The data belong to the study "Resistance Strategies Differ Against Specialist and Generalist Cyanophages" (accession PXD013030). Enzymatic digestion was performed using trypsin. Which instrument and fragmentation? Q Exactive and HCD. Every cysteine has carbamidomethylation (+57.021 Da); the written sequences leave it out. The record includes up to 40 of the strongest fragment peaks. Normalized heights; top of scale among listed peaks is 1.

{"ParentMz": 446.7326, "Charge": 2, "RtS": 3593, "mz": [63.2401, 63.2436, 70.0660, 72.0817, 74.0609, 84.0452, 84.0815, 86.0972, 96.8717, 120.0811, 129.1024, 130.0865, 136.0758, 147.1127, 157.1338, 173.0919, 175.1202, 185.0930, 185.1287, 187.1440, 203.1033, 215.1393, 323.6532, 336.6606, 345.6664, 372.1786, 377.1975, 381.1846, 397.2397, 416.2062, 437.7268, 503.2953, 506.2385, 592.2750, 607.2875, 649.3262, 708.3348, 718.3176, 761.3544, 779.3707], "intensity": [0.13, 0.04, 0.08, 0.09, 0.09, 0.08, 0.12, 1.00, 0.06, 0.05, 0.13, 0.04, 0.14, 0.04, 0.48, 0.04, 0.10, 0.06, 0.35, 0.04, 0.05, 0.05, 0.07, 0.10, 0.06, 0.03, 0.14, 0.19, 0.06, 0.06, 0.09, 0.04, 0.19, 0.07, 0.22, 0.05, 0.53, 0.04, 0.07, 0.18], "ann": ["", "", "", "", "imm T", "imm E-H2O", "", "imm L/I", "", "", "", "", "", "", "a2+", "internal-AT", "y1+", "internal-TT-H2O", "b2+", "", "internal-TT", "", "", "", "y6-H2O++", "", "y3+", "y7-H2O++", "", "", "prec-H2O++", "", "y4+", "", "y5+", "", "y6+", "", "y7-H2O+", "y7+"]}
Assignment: LATTEAMR, probability 99%
PTMs: none
Precursor error: +2.5 ppm
Matched intensity: 72%
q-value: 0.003
Peptide ends: one end was not made by the enzyme
Residues the ladder does not order: A6-M7